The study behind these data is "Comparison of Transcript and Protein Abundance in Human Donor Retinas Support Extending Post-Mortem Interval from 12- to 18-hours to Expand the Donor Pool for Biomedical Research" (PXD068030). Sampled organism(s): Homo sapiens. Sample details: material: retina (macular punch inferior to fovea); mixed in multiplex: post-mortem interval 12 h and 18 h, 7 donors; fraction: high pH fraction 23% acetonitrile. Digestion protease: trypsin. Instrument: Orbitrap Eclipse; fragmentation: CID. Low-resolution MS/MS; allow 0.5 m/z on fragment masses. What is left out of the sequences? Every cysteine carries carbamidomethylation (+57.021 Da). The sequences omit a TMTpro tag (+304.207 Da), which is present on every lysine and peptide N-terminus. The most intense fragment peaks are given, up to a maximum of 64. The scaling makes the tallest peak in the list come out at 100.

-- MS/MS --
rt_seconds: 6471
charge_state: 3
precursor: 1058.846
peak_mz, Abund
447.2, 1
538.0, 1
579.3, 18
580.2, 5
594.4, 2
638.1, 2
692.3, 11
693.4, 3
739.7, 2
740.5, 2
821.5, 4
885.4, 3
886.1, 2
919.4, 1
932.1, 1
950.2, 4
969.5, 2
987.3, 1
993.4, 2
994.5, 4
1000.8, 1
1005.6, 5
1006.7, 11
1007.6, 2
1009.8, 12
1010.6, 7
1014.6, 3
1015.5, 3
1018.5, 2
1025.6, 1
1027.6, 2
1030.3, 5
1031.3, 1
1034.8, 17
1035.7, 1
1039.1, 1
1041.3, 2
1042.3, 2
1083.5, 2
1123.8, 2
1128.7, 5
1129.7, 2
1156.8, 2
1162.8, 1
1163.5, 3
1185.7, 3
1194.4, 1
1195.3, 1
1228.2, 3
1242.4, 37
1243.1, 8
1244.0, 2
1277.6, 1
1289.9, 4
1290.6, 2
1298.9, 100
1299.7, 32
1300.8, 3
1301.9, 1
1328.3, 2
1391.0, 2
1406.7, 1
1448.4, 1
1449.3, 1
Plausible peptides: {"VFVHGDDLSGFYQEIDENILPSDFGG": "99%"}
PTMs: only the fixed ones
Theoretical neutral mass: 3173.5154 Da
Intensity explained: 55%
Bond coverage: 7 of 25
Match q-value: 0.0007
Protein: Retinaldehyde-binding protein 1 (RLBP1, P12271)
Observed mass: 3173.516 Da
Peptide ends: one end was not made by the enzyme
Order taken from the database: V1-Y12, D16-E17, N18-I19, P21-G26
Labelled peaks:
1298.9  b(20)++
1242.4  b(19)++
579.3  y(6)
692.3  y(7)
1006.7  b(15)++
580.2  y(6) isotope
1128.7  b(17)++
950.2  b(14)++
821.5  b(12)++
693.4  y(7) isotope
1163.5  y(11)
885.4  b(13)++